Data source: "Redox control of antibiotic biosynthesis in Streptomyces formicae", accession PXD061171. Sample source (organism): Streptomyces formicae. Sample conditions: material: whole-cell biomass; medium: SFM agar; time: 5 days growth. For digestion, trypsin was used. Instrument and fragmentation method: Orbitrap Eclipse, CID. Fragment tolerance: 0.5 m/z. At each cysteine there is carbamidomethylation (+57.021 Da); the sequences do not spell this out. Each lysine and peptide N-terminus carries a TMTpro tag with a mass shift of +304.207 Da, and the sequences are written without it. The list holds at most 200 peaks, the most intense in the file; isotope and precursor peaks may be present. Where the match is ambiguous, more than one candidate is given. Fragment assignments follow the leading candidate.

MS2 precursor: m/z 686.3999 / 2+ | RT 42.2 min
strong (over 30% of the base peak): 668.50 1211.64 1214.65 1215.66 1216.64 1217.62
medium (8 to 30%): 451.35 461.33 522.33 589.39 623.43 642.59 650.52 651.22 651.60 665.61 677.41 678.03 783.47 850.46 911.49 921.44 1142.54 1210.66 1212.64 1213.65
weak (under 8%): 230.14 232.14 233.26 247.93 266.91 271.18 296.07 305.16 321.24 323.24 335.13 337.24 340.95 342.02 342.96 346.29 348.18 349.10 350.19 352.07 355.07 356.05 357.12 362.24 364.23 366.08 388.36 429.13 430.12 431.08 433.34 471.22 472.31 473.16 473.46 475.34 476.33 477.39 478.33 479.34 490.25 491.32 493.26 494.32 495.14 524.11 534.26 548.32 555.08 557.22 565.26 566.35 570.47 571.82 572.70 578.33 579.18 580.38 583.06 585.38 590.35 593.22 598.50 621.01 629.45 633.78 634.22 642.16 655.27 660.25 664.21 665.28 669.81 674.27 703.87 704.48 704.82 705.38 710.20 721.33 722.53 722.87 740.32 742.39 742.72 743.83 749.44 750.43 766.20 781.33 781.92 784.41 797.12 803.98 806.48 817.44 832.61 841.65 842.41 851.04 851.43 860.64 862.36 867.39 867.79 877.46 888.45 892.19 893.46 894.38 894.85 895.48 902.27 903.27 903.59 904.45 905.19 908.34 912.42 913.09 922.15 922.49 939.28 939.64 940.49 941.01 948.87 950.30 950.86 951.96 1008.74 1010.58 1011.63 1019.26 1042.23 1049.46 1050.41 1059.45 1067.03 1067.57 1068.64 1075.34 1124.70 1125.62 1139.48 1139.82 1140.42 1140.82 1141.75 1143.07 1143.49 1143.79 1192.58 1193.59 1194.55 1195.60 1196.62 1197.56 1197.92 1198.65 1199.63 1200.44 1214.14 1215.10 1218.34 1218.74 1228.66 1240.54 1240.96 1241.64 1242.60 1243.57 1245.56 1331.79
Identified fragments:
362.24,b1
451.35,y1
461.33,b2
522.33,y2
589.39,b3
590.35,b3 M+1
623.43,y3
677.41,precursor-H2O 2+
749.44,b4
750.43,b4 M+1
783.47,y4
784.41,y4 M+1
850.46,b5
911.49,y5
912.42,y5 M+1
921.44,b6
1010.58,y6
1011.63,y6 M+1
Top candidate: GVQCTAK (99%)
Calculated mass: 1370.7837 Da; Intensity explained: 20%; Bonds covered: 6 of 6; Source protein: DUF3830 domain-containing protein (KY5_2971c, A0A291Q8F8); Protein positions: 14-20; Protein's organism: Streptomyces formicae; Precursor neutral mass: 1370.785 Da